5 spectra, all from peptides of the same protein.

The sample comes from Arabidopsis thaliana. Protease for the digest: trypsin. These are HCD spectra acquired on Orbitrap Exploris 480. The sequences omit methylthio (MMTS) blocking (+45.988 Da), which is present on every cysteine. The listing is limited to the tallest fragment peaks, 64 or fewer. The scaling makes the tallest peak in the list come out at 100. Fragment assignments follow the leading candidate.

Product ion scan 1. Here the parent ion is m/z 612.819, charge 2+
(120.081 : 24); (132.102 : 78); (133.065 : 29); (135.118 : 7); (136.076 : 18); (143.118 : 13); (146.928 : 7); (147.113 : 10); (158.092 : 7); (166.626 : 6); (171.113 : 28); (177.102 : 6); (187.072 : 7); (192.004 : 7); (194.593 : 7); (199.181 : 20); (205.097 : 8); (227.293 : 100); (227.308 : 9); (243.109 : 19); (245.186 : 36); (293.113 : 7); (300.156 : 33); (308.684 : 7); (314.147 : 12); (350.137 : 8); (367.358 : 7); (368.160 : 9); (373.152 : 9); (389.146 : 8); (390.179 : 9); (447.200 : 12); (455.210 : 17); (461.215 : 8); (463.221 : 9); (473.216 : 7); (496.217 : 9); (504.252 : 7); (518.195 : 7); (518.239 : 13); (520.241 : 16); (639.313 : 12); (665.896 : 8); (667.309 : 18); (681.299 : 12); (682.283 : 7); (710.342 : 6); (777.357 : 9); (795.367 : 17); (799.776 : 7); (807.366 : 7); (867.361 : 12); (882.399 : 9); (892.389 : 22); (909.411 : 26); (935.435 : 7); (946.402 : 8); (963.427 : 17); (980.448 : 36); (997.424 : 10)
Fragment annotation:
y1+	132.10
y2+	245.19
b2+	171.11
b3+	300.16
b4+	463.22
b5+	520.24
b6+	667.31
b7+	795.37
b8+	909.41
b9+	980.45
b7-H2O+	777.36
b8-NH3+	892.39
b9-NH3+	963.43
a2+	143.12
a6+	639.31
internal GF-CO	177.10
internal GE	187.07
internal GF	205.10
internal QN	243.11
internal EY	293.11
internal QNA	314.15
internal GEY	350.14
internal YGF	368.16
internal FQN	390.18
internal GFQN	447.20
internal FQNA	461.22
internal YGFQ	496.22
F immonium	120.08
Y immonium	136.08
Suggested sequence: LGEYGFQNALI
Certainty: almost certain, 99%

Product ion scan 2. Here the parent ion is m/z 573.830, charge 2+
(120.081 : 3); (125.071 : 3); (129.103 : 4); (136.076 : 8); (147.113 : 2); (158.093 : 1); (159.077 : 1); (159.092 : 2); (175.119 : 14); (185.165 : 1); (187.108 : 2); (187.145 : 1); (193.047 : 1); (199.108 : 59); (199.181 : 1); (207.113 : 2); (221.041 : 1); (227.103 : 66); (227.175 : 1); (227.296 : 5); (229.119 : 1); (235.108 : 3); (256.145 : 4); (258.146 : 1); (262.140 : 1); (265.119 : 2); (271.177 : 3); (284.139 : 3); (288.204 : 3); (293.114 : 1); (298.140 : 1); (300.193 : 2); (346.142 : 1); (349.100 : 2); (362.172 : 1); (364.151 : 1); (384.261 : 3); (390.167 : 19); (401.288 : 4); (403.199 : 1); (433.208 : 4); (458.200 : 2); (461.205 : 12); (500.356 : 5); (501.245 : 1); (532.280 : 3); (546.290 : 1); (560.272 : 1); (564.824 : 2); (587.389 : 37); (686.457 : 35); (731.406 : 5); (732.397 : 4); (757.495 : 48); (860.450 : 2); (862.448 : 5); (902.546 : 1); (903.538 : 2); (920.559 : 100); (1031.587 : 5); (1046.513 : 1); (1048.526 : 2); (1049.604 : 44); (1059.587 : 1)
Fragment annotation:
y1+	175.12
y2+	288.20
y3+	401.29
y4+	500.36
y5+	587.39
y6+	686.46
y7+	757.50
y8+	920.56
y9+	1049.60
b2+	227.10
b3+	390.17
b4+	461.21
b5+	560.27
y1-NH3+	158.09
y2-NH3+	271.18
y3-NH3+	384.26
y8-H2O+	902.55
y8-NH3+	903.54
y9-H2O+	1031.59
a2+	199.11
a3+	362.17
a4+	433.21
a5+	532.28
p-H2O++	564.82
internal VS	187.11
internal LL-CO	199.18
internal YA-CO	207.11
internal LL	227.18
internal YA	235.11
internal AVS	258.15
internal EY-CO	265.12
internal EY	293.11
internal SVL	300.19
internal EYA-H2O	346.14
internal EYA	364.15
Y immonium	136.08
Suggested sequence: PEYAVSVLLR
Certainty: almost certain, 99%

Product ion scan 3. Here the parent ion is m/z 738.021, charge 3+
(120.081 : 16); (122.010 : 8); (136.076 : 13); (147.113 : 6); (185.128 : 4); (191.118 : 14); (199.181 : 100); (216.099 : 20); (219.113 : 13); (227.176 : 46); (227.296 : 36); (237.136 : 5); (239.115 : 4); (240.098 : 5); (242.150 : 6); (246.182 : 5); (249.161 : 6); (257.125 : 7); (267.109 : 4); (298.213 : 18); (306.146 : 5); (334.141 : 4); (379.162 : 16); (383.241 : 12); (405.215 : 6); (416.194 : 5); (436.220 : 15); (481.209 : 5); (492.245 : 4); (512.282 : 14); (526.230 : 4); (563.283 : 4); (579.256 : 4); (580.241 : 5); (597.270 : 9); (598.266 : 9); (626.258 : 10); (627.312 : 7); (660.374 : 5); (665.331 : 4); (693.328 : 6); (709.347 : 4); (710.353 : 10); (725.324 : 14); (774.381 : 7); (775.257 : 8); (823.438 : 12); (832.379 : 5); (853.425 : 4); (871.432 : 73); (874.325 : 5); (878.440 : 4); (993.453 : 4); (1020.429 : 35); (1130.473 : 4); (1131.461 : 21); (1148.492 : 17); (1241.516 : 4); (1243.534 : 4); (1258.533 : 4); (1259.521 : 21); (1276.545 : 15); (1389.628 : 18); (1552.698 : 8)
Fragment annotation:
y1+	147.11
y2+	246.18
y3+	383.24
y4+	512.28
y5+	627.31
y6+	774.38
y7+	871.43
y7++	436.22
y8+	1020.43
y9+	1148.49
y10+	1276.55
y11+	1389.63
y12+	1552.70
y16++	993.45
b2+	227.18
b3+	298.21
b6+	660.37
b7+	823.44
y7-H2O+	853.43
y9-H2O+	1130.47
y9-NH3+	1131.46
y10-H2O+	1258.53
y10-NH3+	1259.52
a2+	199.18
internal IA	185.13
internal AF-CO	191.12
internal SQ	216.10
internal AF	219.11
internal HV	237.14
internal EH-CO	239.12
internal LQ	242.15
internal QQ	257.13
internal EH	267.11
internal AFS	306.15
internal SQY	379.16
internal QYL	405.22
internal DEHV	481.21
internal SQYL	492.25
internal FSQY	526.23
internal PFDEH	626.26
internal PFDEHV	725.32
F immonium	120.08
Y immonium	136.08
Suggested sequence: LIAFSQYLQQCPFDEHVK
Certainty: almost certain, 99%

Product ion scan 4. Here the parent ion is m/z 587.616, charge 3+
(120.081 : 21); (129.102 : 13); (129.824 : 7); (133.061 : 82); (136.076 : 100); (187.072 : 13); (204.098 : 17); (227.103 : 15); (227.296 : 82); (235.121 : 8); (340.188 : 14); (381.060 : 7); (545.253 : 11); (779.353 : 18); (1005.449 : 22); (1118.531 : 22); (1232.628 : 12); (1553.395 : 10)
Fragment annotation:
y1+	133.06
y2+	204.10
b2+	235.12
b4+	545.25
b6+	779.35
b8+	1005.45
b9+	1118.53
y2-NH3+	187.07
internal PE	227.10
internal PEL	340.19
F immonium	120.08
Y immonium	136.08
Suggested sequence: HPYFYAPELLYYAN
Certainty: almost certain, 99%

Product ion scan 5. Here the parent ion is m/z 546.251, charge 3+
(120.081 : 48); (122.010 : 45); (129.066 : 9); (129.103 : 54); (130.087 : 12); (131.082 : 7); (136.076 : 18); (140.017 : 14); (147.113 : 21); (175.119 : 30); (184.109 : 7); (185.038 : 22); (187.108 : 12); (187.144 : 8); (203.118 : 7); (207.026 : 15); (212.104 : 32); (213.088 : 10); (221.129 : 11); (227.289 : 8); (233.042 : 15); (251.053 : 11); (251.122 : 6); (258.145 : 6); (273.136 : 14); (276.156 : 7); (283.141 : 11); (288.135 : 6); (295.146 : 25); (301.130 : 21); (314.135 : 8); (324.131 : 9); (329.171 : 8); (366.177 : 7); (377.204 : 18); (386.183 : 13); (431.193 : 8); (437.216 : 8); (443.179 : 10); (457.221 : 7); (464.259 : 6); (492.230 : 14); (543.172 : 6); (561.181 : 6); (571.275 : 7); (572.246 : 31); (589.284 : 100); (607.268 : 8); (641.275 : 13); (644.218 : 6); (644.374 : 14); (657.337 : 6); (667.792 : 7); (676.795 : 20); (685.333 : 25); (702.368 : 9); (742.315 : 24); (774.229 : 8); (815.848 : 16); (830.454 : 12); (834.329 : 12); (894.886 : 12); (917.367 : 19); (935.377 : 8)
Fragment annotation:
y1+	147.11
y2+	276.16
y3+	377.20
y4+	492.23
y5+	589.28
y5++	295.15
y6+	702.37
b3+	386.18
b4+	457.22
b5+	572.25
b6+	685.33
b7+	834.33
b8+	935.38
y1-H2O+	129.10
y1-NH3+	130.09
y2-H2O+	258.15
y5-H2O+	571.28
b8-H2O+	917.37
a2+	221.13
a6+	657.34
internal PDT	314.14
internal HAD	324.13
internal HADI	437.22
internal PDTE	443.18
F immonium	120.08
Suggested sequence: TFHADICTLPDTEK
Certainty: almost certain, 99%

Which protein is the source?
Albumin (ALB, P02769, Bos taurus).

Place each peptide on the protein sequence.
LIAFSQYLQQCPFDEHVK (48-65), HPYFYAPELLYYAN (169-182), PEYAVSVLLR (362-371), LGEYGFQNALI (421-431), TFHADICTLPDTEK (531-544).

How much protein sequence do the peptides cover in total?
The covered part amounts to 67 of 607 residues (11%).